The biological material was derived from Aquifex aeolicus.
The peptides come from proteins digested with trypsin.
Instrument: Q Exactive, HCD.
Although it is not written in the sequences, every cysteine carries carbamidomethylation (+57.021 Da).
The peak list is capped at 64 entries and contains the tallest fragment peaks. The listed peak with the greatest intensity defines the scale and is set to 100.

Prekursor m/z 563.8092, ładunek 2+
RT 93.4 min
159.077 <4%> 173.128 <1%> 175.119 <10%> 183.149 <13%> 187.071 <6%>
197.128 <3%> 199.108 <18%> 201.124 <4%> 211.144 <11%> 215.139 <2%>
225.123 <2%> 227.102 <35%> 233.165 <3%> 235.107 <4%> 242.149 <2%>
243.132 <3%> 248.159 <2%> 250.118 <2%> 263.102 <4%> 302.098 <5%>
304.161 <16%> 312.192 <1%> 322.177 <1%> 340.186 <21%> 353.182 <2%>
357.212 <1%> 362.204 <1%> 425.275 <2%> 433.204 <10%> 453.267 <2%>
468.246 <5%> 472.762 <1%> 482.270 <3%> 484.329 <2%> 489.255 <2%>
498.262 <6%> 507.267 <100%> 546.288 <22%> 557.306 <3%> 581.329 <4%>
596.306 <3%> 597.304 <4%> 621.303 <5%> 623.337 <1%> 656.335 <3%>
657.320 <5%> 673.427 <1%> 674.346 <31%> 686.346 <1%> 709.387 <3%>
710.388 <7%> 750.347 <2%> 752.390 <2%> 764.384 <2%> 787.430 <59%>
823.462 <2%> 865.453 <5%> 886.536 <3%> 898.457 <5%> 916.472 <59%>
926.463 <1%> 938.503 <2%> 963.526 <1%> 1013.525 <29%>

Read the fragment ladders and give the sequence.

The precursor ion (m/z 563.8092, charge 2+) has a neutral mass of 1125.604 Da.

y series from the C-terminal end, starting value H2O + H+ (19.018):
y1 175.119: +156.101 = R
y2 304.161: +129.042 = E
y3 433.204: +129.043 = E
y4 546.288: +113.084 = L/I
y5 674.346: +128.058 = Q
y6 787.430: +113.084 = L/I
y7 916.472: +129.042 = E
y8 1013.525: +97.053 = P
Spacing between the final y ion and MH+: 113.09 = L/I

b series read N-terminus first; origin at a proton (1.007):
b2 211.144: +210.137 = a gap consistent with L/I + P
b3 340.186: +129.042 = E
b4 453.267: +113.081 = L/I
b5 581.329: +128.062 = Q
b7 823.462: +242.133 = a gap consistent with E + L/I, or K + N
Subtracting water and the last b ion from MH+: 285.14 = a gap consistent with E + R, or V + W

Answer: the peptide is LPELQLEER, with calculated mass 1125.603 Da. These steps cannot tell L from I.

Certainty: very high, 99%
Identified fragments:
507.267,y8^2
787.430,y6
916.472,y7
227.102,PE internal
674.346,y5
1013.525,y8
546.288,y4
340.186,b3
199.108,PE-28 internal
304.161,y2
183.149,a2
211.144,b2
433.204,y3
175.119,y1
498.262,y8-18^2
468.246,PELQ internal
657.320,y5-17
898.457,y7-18
581.329,b5
656.335,y5-18
243.132,EL internal
453.267,b4
242.149,LQ internal
215.139,EL-28 internal
823.462,b7
425.275,a4
225.123,EL-18 internal
312.192,a3
322.177,b3-18